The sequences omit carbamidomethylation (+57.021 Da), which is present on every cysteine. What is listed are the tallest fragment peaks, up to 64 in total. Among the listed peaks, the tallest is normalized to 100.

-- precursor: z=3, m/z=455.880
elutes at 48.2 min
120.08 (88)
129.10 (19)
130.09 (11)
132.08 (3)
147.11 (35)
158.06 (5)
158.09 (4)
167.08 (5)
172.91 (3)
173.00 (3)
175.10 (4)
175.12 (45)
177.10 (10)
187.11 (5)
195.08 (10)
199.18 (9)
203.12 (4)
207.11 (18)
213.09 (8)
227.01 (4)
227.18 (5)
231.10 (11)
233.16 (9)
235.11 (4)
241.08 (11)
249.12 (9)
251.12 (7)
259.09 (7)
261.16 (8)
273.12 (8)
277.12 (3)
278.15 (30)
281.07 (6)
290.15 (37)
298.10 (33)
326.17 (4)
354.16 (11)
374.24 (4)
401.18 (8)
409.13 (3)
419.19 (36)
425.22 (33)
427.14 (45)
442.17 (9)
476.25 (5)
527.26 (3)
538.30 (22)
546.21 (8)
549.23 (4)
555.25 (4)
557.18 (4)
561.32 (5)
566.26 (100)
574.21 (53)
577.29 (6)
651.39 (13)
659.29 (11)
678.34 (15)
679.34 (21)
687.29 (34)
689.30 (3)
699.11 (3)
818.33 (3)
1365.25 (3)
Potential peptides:
- CHEFLIFEDR | 99%
Formula: C61H88N16O18S; Calculated mass: 1364.6183 Da; Bonds covered: 8 of 9; Source protein: Uridine 5'-monophosphate synthase (UMPS, P11172); Protein positions: 304-313; Organism: Homo sapiens; Order not shown by the fragments: C1-H2
Fragment annotation: 120.08 [Imm-F] | 158.09 [y1-NH3] | 175.12 [y1] | 199.18 [int(LI-CO)] | 227.18 [int(LI)] | 233.16 [int(FL-CO)] | 249.12 [int(EF-CO)] | 261.16 [int(FL)] | 273.12 [y2-NH3] | 277.12 [int(EF)] | 290.15 [y2] | 298.10 [b2] | 374.24 [int(FLI)] | 401.18 [y3-H2O] | 409.13 [b3-H2O] | 419.19 [y3] | 427.14 [b3] | 527.26 [int(HEFL)] | 546.21 [a4] | 549.23 [y4-NH3] | 566.26 [y4] | 574.21 [b4] | 659.29 [a5] | 679.34 [y5] | 687.29 [b5]

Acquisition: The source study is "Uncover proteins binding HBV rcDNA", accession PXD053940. The sample was prepared from Homo sapiens. Digestion enzyme: trypsin. Spectra were acquired by HCD fragmentation; the instrument was Orbitrap Exploris 480.